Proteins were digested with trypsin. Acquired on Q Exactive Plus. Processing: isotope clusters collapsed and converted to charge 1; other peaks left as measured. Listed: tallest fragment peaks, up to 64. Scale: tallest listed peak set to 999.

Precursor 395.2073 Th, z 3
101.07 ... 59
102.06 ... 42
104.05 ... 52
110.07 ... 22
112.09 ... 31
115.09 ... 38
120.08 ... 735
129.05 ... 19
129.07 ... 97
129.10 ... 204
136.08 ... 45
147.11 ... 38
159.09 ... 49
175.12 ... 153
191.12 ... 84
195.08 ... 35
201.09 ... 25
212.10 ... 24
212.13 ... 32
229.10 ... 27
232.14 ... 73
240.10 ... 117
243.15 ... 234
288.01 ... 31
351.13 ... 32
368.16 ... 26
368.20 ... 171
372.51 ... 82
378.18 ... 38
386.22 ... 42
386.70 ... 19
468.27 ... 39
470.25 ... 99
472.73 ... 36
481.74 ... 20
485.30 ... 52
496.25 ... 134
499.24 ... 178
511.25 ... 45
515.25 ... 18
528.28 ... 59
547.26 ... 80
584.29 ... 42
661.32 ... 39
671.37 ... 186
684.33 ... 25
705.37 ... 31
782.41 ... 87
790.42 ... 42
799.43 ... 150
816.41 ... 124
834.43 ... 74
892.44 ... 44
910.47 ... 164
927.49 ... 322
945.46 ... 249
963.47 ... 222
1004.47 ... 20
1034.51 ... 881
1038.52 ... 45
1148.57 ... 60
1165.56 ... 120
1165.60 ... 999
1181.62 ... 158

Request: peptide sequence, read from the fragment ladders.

The precursor appears at m/z 395.2073 with charge 3+; its neutral mass is 1182.600 Da.

y ions read from the C-terminal end; the starting point is water plus a proton (19.018):
y1 175.12: +156.10 = R
y? 485.30: +310.18 = a stretch that the mass alone does not identify
y? 671.37: +186.07 = W
y? 799.43: +128.06 = Q
y? 927.49: +128.06 = Q
Gap between the last y ion and the whole peptide (MH+): 256.12 = a gap consistent with Q + Q

Reading, N- to C-terminus: (256.12 Da)QQW(310.18 Da)R (unresolved stretches are given as masses).

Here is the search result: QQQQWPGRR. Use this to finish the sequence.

Gap 256.12 -> QQ (256.117)
Gap 310.18 -> PGR (310.175)
The whole peptide comes to 1182.601 Da, against 1182.600 measured.

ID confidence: 99%
Labelled peaks: {"101.07": "a1", "112.09": "R-NH3 immonium", "159.09": "W immonium", "175.12": "y1", "240.10": "b2-NH3", "243.15": "y4++", "368.16": "b3-NH3", "468.27": "y4-NH3", "485.30": "y4", "496.25": "b8-H2O++", "528.28": "y8++", "671.37": "y5", "782.41": "y6-NH3", "799.43": "y6", "910.47": "y7-NH3", "927.49": "y7", "1038.52": "y8-NH3"}